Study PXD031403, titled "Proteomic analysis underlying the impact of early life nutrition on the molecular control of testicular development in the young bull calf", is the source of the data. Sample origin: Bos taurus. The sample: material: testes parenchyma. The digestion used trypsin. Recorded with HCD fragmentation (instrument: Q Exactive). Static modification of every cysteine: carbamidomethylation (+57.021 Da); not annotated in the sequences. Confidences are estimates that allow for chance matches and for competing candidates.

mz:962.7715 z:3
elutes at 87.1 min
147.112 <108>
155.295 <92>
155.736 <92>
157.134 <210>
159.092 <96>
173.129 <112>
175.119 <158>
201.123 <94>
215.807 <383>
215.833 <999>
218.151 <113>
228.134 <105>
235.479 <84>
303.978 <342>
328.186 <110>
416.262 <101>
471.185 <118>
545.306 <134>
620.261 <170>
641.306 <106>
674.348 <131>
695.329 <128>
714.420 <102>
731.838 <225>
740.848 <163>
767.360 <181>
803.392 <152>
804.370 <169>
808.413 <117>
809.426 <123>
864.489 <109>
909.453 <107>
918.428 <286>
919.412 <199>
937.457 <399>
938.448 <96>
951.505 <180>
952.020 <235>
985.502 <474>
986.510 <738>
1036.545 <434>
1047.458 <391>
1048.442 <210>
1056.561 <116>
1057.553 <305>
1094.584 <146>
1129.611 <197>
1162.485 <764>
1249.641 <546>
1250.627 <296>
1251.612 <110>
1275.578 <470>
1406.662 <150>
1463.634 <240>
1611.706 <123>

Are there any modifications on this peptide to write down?
No modifications to list.

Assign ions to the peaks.
175.119: y1+; 416.262: y3+; 545.306: y4+; 674.348: y5+; 803.392: y6+; 918.428: y7+; 1047.458: y8+; 1162.485: y9+; 1275.578: y10+; 1463.634: y12+; 695.329: b6+; 808.413: b7+; 937.457: b8+; 1036.545: b9+; 740.848: b14++; 1611.706: b15+; 1406.662: b13-NH3+; 731.838: b14-H2O++

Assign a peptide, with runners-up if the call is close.
TDLEHVLEVNDGTGMLDEDEEELQR, 0.99

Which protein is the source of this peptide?
ubiquitinyl hydrolase 1 (LOC512323, A0AAA9SGW9), residues 207 to 231 (other genes whose proteins hold it: 1).

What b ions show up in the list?
b6, b7, b8, b9, b14 and b15.

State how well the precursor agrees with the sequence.
Expected m/z 962.7697; deviation +1.9 ppm.

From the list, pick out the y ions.
y1, y3, y4, y5, y6, y7, y8, y9, y10 and y12.